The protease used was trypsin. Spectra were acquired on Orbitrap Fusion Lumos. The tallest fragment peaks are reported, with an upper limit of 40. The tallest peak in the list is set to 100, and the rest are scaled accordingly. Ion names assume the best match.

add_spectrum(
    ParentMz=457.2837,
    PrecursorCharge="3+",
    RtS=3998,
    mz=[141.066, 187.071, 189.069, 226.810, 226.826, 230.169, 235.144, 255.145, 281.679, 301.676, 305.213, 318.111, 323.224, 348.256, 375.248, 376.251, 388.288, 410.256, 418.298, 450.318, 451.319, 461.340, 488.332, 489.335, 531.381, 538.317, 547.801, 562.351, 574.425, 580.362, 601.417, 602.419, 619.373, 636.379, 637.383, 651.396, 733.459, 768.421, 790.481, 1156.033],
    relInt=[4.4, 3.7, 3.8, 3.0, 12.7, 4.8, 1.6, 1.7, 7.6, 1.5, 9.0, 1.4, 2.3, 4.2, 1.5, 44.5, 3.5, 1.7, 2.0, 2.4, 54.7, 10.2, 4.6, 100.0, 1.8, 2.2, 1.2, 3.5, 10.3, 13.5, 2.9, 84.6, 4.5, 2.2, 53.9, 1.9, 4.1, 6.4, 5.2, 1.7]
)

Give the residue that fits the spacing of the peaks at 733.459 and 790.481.
Observed difference: 57.022. Matching residue: glycine (G). Residue mass: 57.021.

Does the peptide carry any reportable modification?
Yes. What should be reported: a TMTpro tag on the N-terminus and a TMTpro tag on K7.

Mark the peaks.
451.32  y1 +K(tmtpro)
580.36  y2 +E
637.38  y3 +G
768.42  y4 +M
376.25  b1 +(tmtpro)-A
489.34  b2 +L
602.42  b3 +L
733.46  b4 +M
790.48  b5 +G
562.35  y2-H2O
281.68  y2-H2O 2+
619.37  y3-H2O
348.26  a1
461.34  a2
574.43  a3
187.07  int GE
189.07  int MG
318.11  int MGE
305.21  cleaved tag

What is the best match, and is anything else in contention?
{"(tmtpro)-ALLMGEK(tmtpro)": 0.98}

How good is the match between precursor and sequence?
From the calculated m/z, 457.2838, an error of -0.2 ppm follows.

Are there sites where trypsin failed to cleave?
None.